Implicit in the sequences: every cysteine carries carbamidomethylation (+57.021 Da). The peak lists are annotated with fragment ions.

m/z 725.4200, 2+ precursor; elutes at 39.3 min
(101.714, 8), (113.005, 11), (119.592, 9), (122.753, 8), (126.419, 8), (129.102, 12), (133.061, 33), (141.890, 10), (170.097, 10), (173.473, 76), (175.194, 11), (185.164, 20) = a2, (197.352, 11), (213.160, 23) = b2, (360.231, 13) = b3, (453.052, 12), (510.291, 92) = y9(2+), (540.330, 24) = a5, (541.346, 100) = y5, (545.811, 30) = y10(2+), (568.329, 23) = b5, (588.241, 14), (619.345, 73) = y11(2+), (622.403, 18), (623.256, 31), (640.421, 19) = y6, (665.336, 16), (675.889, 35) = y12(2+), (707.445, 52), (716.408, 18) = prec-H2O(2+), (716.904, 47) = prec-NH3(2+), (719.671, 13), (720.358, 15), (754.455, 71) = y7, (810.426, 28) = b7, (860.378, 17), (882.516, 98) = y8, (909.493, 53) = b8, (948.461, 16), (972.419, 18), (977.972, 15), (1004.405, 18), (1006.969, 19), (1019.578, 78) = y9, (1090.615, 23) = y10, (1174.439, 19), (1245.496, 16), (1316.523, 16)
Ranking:
* VLFAHQNVPGVLR (99%)
PTMs: none
Calculated monoisotopic mass: 1448.8252 Da
Intensity explained: 62%
Protein's organism: Schizosaccharomyces japonicus
Neutral mass: 1448.825 Da

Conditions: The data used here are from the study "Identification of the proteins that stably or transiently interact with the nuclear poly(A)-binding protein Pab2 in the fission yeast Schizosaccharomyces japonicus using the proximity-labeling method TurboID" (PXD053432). The sample was obtained from Schizosaccharomyces japonicus. Experimental condition: material: vegetative cells; genotype: parental strain (untagged); treatment: no bait (parental control); extract: streptavidin enrichment of biotinylated proteins. For digestion, trypsin was used. Instrument: Orbitrap Fusion (fragmentation by HCD).